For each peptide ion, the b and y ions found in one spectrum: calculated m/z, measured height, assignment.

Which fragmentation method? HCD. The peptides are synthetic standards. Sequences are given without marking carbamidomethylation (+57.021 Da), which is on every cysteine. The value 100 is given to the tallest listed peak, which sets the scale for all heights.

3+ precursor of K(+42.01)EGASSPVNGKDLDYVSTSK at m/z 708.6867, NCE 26
-----
- m/z: 147.113 Int.: 1.0 y1+
- m/z: 234.145 Int.: 2.0 y2+
- m/z: 300.155 Int.: 22.0 b2+
- m/z: 335.193 Int.: 1.0 y3+
- m/z: 357.177 Int.: 5.0 b3+
- m/z: 422.225 Int.: 4.0 y4+
- m/z: 428.214 Int.: 5.0 b4+
- m/z: 521.293 Int.: 2.0 y5+
- m/z: 602.278 Int.: 2.0 b6+
- m/z: 606.809 Int.: 5.0 y11++
- m/z: 663.830 Int.: 4.0 y12++
- m/z: 684.356 Int.: 5.0 y6+
- m/z: 720.852 Int.: 2.0 b14++
- m/z: 761.891 Int.: 14.0 y14++
- m/z: 798.399 Int.: 2.0 b8+
- m/z: 799.383 Int.: 3.0 y7+
- m/z: 805.407 Int.: 9.0 y15++
- m/z: 848.923 Int.: 22.0 y16++
- m/z: 884.442 Int.: 6.0 y17++
- m/z: 895.434 Int.: 2.0 b17++
- m/z: 912.467 Int.: 3.0 y8+
- m/z: 912.952 Int.: 100.0 y18++
- m/z: 969.464 Int.: 2.0 b10+
- m/z: 977.474 Int.: 20.0 y19++
- m/z: 1027.494 Int.: 6.0 y9+
- m/z: 1212.611 Int.: 3.0 y11+
- m/z: 1326.654 Int.: 3.0 y12+
-----

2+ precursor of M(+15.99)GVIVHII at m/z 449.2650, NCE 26
-----
- m/z: 132.102 Int.: 21.0 y1+
- m/z: 205.064 Int.: 51.0 b2+
- m/z: 245.186 Int.: 31.0 y2+
- m/z: 297.702 Int.: 6.0 y5++
- m/z: 304.133 Int.: 90.0 b3+
- m/z: 327.176 Int.: 57.0 b6++
- m/z: 382.245 Int.: 50.0 y3+
- m/z: 383.718 Int.: 23.0 b7++
- m/z: 417.217 Int.: 9.0 b4+
- m/z: 481.313 Int.: 49.0 y4+
- m/z: 516.285 Int.: 10.0 b5+
- m/z: 594.397 Int.: 100.0 y5+
- m/z: 653.344 Int.: 48.0 b6+
- m/z: 693.466 Int.: 19.0 y6+
- m/z: 750.487 Int.: 36.0 y7+
- m/z: 766.428 Int.: 8.0 b7+
-----

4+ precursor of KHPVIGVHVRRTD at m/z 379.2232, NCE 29
-----
- m/z: 231.645 Int.: 1.0 b4++
- m/z: 266.161 Int.: 4.0 b2+
- m/z: 313.842 Int.: 1.0 y8+++
- m/z: 392.215 Int.: 6.0 y6++
- m/z: 416.911 Int.: 9.0 y11+++
- m/z: 441.749 Int.: 5.0 y7++
- m/z: 462.282 Int.: 5.0 b4+
- m/z: 462.597 Int.: 3.0 y12+++
- m/z: 470.260 Int.: 100.0 y8++
- m/z: 526.802 Int.: 69.0 y9++
- m/z: 576.336 Int.: 14.0 y10++
- m/z: 624.862 Int.: 6.0 y11++
-----

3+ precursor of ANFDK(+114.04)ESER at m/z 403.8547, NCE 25
-----
- m/z: 175.119 Int.: 23.0 y1+
- m/z: 186.087 Int.: 55.0 b2+
- m/z: 196.100 Int.: 3.0 y3++
- m/z: 304.162 Int.: 18.0 y2+
- m/z: 333.156 Int.: 5.0 b3+
- m/z: 381.691 Int.: 29.0 y5++
- m/z: 391.194 Int.: 91.0 y3+
- m/z: 439.204 Int.: 30.0 y6++
- m/z: 448.183 Int.: 4.0 b4+
- m/z: 512.738 Int.: 100.0 y7++
- m/z: 520.236 Int.: 83.0 y4+
- m/z: 569.760 Int.: 23.0 y8++
- m/z: 762.374 Int.: 19.0 y5+
- m/z: 877.401 Int.: 28.0 y6+
-----

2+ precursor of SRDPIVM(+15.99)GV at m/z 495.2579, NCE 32
-----
- m/z: 118.086 Int.: 12.0 y1+
- m/z: 175.108 Int.: 29.0 y2+
- m/z: 244.140 Int.: 4.0 b2+
- m/z: 285.156 Int.: 2.0 b5++
- m/z: 322.143 Int.: 32.0 y3+
- m/z: 334.690 Int.: 4.0 b6++
- m/z: 359.167 Int.: 21.0 b3+
- m/z: 408.208 Int.: 5.0 b7++
- m/z: 421.212 Int.: 4.0 y4+
- m/z: 456.220 Int.: 8.0 b4+
- m/z: 569.304 Int.: 71.0 b5+
- m/z: 668.373 Int.: 100.0 b6+
- m/z: 815.408 Int.: 31.0 b7+
- m/z: 872.429 Int.: 10.0 b8+
-----

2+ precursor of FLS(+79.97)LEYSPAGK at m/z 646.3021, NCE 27
-----
- m/z: 147.113 Int.: 23.0 y1+
- m/z: 261.160 Int.: 54.0 b2+
- m/z: 372.224 Int.: 49.0 y4+
- m/z: 428.158 Int.: 25.0 b3+
- m/z: 459.256 Int.: 27.0 y5+
- m/z: 622.320 Int.: 88.0 y6+
- m/z: 751.362 Int.: 88.0 y7+
- m/z: 864.446 Int.: 31.0 y8+
- m/z: 1031.444 Int.: 100.0 y9+
-----

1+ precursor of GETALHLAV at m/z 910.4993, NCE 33
-----
- m/z: 187.071 Int.: 4.0 b2+
- m/z: 288.119 Int.: 14.0 b3+
- m/z: 302.207 Int.: 3.0 y3+
- m/z: 359.156 Int.: 25.0 b4+
- m/z: 439.266 Int.: 32.0 y4+
- m/z: 472.240 Int.: 18.0 b5+
- m/z: 609.299 Int.: 100.0 b6+
- m/z: 722.383 Int.: 54.0 b7+
- m/z: 724.435 Int.: 4.0 y7+
- m/z: 793.420 Int.: 17.0 b8+
-----